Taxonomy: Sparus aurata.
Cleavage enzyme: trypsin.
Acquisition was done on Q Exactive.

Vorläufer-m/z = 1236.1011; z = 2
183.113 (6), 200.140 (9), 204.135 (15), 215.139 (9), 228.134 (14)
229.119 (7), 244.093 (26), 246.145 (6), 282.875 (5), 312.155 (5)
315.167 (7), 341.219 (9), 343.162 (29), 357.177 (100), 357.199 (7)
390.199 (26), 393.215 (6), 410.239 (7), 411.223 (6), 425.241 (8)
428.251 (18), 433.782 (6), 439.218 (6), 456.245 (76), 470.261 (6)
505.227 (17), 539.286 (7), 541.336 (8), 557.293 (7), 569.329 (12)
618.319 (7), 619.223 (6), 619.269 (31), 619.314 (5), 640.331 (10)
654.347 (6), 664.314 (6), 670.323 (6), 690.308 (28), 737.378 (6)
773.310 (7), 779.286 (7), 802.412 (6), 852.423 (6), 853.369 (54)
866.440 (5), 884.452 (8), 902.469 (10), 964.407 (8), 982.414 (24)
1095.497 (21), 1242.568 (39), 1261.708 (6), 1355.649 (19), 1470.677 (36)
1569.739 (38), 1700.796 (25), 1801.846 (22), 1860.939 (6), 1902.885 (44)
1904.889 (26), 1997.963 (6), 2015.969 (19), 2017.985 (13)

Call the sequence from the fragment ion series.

The precursor ion at m/z 1236.1011 carries charge 2+, so its neutral mass is 2470.188 Da.

y series, C-terminal end first, starting from the mass of water plus a proton (19.018):
y2 204.135: +185.117 = possibly G + K (order not shown)
y? 390.199: +186.064 = possibly W, or A + D, or E + G (order not shown)
y? 505.227: +115.028 = D
y? 619.269: +114.042 = N
y? 690.308: +71.039 = A
y? 853.369: +163.061 = Y
y? 982.414: +129.045 = E
y? 1095.497: +113.083 = L/I
y? 1242.568: +147.071 = F
y? 1355.649: +113.081 = L/I
y? 1470.677: +115.028 = D
y? 1569.739: +99.062 = V
y? 1700.796: +131.057 = M
y? 1801.846: +101.050 = T
y? 1902.885: +101.039 = T
y? 2015.969: +113.084 = L/I
Remaining mass between the last y ion and MH+: 455.23 = residues left unassigned

Beginning at a proton (1.007), read the b ions from the N-terminus:
b2 229.119: +228.112 = possibly D + L/I, or E + V, or M + P (order not shown)
b3 357.177: +128.058 = Q
b4 456.245: +99.068 = V
b5 569.329: +113.084 = L/I
b? 902.469: +333.140 = possibly F + W (order not shown)

Combined: <228.112>QVLTTMVDLFLEYAND<186.064><185.117>. These steps give only the mass of each gap. L = Leu or Ile.

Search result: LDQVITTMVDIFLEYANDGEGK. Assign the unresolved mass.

- LD: calculated 228.111, observed 228.112
- GE: calculated 186.064, observed 186.064
- GK: calculated 185.116, observed 185.117
The whole peptide comes to 2470.194 Da, against 2470.188 measured.

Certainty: high
Fragment matches:
internal QV-CO: 200.140
y2: 204.135
internal IT: 215.139
internal QV: 228.134
b2: 229.119
internal DQ: 244.093
y3-H2O: 315.167
internal QVI: 341.219
internal DQV: 343.162
b3: 357.177
y4: 390.199
a4: 428.251
b4-NH3: 439.218
b4: 456.245
y5: 505.227
a5: 541.336
b5: 569.329
y6: 619.269
y7: 690.308
y8: 853.369
b8-H2O: 884.452
b8: 902.469
y9-H2O: 964.407
y9: 982.414
y10: 1095.497
y11: 1242.568
y12: 1355.649
y13: 1470.677
y14: 1569.739
y15: 1700.796
y16: 1801.846
y17: 1902.885
y18-H2O: 1997.963
y18: 2015.969